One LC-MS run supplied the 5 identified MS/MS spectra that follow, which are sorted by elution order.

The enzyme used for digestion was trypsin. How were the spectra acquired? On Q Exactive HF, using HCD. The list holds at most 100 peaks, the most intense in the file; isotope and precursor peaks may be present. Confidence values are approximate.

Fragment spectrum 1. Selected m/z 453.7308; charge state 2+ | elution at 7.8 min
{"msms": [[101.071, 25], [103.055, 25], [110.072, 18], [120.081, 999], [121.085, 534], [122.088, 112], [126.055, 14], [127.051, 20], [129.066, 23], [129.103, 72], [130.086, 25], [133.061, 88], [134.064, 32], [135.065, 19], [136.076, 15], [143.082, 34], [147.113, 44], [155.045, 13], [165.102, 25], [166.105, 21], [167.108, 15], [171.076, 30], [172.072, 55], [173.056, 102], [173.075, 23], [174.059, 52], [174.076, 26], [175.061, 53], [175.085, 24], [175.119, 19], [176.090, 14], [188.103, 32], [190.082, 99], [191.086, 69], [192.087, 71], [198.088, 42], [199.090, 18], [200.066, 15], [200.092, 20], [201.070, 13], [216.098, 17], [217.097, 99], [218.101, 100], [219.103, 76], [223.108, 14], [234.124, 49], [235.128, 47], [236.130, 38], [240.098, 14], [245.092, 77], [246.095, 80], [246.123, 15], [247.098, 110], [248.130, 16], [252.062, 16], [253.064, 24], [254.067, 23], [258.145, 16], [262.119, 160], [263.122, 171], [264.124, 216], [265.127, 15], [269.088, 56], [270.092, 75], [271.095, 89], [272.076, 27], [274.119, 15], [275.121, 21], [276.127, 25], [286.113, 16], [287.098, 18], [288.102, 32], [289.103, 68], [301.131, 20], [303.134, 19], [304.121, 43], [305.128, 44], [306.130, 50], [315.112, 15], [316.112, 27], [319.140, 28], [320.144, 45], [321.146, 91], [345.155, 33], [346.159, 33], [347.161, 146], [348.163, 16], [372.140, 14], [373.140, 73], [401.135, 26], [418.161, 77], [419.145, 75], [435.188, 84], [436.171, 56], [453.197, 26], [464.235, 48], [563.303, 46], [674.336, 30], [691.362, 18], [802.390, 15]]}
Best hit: NTQVSTEK
Conf.: probable, 90%
PTMs: none | Chemical formula: C36H63N11O16 | Monoisotopic mass: 905.4454 Da | Observed mass: 905.447 Da
Fragment ions:
101.071,immonium Q
129.103,y1-H2O
130.086,y1-NH3
147.113,y1
188.103,a2
198.088,b2-H2O
216.098,b2
258.145,y2-H2O
464.235,y4
563.303,y5
674.336,y6-NH3
691.362,y6

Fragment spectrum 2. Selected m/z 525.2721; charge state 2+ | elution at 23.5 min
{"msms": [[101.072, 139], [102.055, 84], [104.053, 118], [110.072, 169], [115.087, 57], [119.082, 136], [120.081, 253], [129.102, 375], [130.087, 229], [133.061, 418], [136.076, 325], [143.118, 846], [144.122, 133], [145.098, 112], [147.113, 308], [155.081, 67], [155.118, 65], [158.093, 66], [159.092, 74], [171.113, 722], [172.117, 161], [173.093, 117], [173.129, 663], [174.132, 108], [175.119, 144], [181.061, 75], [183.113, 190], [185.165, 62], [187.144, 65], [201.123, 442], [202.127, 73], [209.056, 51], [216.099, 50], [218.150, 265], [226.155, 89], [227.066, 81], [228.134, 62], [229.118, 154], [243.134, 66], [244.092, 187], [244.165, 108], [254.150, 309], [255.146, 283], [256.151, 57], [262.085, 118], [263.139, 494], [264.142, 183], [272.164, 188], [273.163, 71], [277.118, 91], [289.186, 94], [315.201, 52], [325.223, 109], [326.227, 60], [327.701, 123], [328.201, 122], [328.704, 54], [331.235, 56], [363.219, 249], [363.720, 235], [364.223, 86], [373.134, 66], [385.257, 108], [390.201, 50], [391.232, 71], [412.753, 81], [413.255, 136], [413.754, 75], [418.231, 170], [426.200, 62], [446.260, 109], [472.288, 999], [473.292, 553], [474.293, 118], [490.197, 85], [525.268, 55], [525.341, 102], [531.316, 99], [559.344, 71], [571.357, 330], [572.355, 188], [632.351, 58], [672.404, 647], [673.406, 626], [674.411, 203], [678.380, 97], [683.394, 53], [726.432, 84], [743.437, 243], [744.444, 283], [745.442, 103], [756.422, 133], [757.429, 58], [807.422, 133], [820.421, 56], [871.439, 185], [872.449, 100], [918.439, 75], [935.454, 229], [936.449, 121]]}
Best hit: IDNM(ox)LDIAK via the M+1 peak
Conf.: probable, 90%
PTMs: oxidation on M4 | Chemical formula: C44H77N11O16S | Monoisotopic mass: 1047.5270 Da | Observed mass: 1048.530 Da (M+1 peak)
Fragment ions:
104.053,immonium M
129.102,y1-H2O
130.087,y1-NH3
147.113,y1
201.123,a2
202.127,a2+i
218.150,y2
229.118,b2
331.235,y3
426.200,b4-CH4SO
446.260,y4
490.197,b4
559.344,y5
756.422,y7-CH4SO
757.429,y7-CH4SO+i
820.421,y7
935.454,y8
936.449,y8+i

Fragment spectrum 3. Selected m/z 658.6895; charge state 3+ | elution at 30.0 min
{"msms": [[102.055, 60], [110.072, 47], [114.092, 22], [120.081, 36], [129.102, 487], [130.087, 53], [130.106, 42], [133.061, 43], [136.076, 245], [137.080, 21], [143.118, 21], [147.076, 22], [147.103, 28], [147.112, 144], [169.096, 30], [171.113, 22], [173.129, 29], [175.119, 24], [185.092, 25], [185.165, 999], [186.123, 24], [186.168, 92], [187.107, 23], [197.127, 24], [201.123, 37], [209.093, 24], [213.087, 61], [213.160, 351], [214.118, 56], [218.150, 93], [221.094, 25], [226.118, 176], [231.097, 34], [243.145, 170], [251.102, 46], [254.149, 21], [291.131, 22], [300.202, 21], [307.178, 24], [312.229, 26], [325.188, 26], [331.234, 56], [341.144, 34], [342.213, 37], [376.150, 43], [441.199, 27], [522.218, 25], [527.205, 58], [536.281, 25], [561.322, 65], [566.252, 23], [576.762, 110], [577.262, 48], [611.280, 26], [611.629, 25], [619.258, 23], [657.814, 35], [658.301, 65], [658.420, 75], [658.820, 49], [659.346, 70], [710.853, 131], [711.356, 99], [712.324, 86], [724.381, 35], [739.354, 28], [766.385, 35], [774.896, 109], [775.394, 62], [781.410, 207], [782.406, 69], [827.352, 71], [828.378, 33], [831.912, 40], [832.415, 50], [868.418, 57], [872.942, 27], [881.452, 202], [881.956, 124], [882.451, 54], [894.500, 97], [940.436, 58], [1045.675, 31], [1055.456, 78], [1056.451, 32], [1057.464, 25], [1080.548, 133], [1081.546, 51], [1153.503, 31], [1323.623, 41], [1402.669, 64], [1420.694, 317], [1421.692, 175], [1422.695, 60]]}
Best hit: VIVNKPGADGEIGYTELAK
Conf.: confident, 99%
PTMs: none | Chemical formula: C88H144N22O29 | Monoisotopic mass: 1973.0470 Da | Observed mass: 1973.047 Da
Fragment ions:
102.055,immonium E
129.102,y1-H2O
130.087,y1-NH3
130.106,y1-H2O+i
136.076,immonium Y
137.080,immonium Y+i
143.118,internal IG-CO
147.112,y1
171.113,internal IG
185.165,a2
186.123,internal VN-CO
186.168,a2+i
201.123,y2-NH3
213.087,internal TE-H2O
213.160,b2
214.118,internal VN
218.150,y2
226.118,internal PGA
231.097,internal TE
243.145,internal NK
312.229,b3
331.234,y3
341.144,internal PGAD
342.213,internal VNK
527.205,internal PGADGE
561.322,y5
710.853,y14(2+)
711.356,y14(2+)+i
724.381,y6
766.385,y15-NH3(2+)
774.896,y15(2+)
775.394,y15(2+)+i
781.410,y7
831.912,y16(2+)
832.415,y16(2+)+i
872.942,y17-NH3(2+)
881.452,y17(2+)
881.956,y17(2+)+i
882.451,y17(2+)+2i
894.500,b9
1080.548,b11
1081.546,b11+i
1323.623,y13
1402.669,y14-H2O
1420.694,y14
1421.692,y14+i
1422.695,y14+2i

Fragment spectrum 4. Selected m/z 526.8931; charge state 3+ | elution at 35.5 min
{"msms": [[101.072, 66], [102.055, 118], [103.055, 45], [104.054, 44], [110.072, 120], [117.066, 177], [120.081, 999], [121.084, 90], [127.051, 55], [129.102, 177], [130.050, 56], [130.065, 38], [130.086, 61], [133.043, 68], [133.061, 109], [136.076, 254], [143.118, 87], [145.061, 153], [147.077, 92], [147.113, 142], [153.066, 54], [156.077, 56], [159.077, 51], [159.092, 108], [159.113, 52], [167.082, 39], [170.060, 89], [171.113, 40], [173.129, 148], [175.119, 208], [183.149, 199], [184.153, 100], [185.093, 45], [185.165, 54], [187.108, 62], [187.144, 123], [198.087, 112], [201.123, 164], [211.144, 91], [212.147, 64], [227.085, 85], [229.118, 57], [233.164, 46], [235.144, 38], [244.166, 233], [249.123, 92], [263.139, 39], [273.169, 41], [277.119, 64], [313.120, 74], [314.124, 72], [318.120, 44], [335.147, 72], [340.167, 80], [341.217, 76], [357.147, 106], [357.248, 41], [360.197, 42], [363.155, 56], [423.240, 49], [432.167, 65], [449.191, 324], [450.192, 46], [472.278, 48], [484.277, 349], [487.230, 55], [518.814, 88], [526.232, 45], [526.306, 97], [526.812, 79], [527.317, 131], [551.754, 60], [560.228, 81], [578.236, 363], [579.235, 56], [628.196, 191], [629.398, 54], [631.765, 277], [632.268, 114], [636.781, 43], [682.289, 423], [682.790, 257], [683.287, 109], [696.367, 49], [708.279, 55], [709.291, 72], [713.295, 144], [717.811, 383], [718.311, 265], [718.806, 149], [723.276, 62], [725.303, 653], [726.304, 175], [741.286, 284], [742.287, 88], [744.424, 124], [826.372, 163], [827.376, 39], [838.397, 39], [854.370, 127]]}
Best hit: GSATC(cam)ELIFENC(cam)R, carrying a sodium ion in place of a proton (+21.982 Da) at an undetermined site
Conf.: probable, 90%
Observed mass: 1577.657 Da
Fragment ions:
102.055,immonium E
117.066,a2
120.081,immonium F
121.084,immonium F+i
127.051,b2-H2O
133.043,immonium C(cam)
145.061,b2
159.077,internal SA
175.119,y1
198.087,b3-H2O
249.123,internal FE-CO
277.119,internal FE
318.120,y2-NH3
335.147,y2
363.155,y5(2+)
432.167,y3-NH3
449.191,y3
450.192,y3+i
551.754,y8(2+)
560.228,y4-H2O
578.236,y4
579.235,y4+i
628.196,b6
631.765,y9(2+)
632.268,y9(2+)+i
682.289,y10(2+)
682.790,y10(2+)+i
683.287,y10(2+)+2i
708.279,y5-NH3
709.291,y11-NH3(2+)
713.295,a7
717.811,y11(2+)
718.311,y11(2+)+i
718.806,y11(2+)+2i
723.276,b7-H2O
725.303,y5
726.304,y5+i
741.286,b7
742.287,b7+i
826.372,a8
827.376,a8+i
838.397,y6
854.370,b8

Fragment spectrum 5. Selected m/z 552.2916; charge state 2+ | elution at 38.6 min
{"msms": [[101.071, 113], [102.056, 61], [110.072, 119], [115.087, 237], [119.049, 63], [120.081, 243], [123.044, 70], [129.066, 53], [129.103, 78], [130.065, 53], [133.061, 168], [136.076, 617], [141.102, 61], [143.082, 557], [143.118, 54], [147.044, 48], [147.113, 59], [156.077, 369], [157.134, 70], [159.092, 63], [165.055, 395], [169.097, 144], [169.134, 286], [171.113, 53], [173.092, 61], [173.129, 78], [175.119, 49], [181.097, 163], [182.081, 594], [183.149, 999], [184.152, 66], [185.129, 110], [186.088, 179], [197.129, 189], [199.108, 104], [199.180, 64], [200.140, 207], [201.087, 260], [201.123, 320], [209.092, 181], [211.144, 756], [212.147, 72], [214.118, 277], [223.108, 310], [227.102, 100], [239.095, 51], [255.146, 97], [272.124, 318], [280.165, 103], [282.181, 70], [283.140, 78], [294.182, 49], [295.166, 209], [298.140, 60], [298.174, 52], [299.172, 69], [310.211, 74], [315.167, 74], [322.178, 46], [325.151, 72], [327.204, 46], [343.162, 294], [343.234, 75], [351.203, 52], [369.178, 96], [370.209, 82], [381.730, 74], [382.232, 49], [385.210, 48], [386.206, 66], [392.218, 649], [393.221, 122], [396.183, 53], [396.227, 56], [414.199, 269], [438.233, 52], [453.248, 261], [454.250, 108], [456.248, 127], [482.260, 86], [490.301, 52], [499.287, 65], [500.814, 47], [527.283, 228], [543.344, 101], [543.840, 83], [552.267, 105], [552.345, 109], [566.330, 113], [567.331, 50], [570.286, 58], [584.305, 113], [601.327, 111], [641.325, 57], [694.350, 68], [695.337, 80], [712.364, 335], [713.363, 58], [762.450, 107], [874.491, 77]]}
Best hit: AAAEALGQPLY
Conf.: confident, 99%
PTMs: none | Chemical formula: C50H78N12O16 | Monoisotopic mass: 1102.5659 Da | Observed mass: 1102.569 Da
Fragment ions:
101.071,immonium Q
102.056,immonium E
115.087,a2
136.076,immonium Y
143.082,b2
182.081,y1
214.118,b3
272.124,internal AAE
283.140,internal GQP
295.166,y2
299.172,internal LGQ
315.167,a4
325.151,b4-H2O
343.162,b4
370.209,internal ALGQ
385.210,internal AEAL
386.206,a5
392.218,y3
393.221,y3+i
396.227,internal LGQP
414.199,b5
499.287,a6
527.283,b6
584.305,b7
694.350,b8-H2O
695.337,b8-NH3
712.364,b8
713.363,b8+i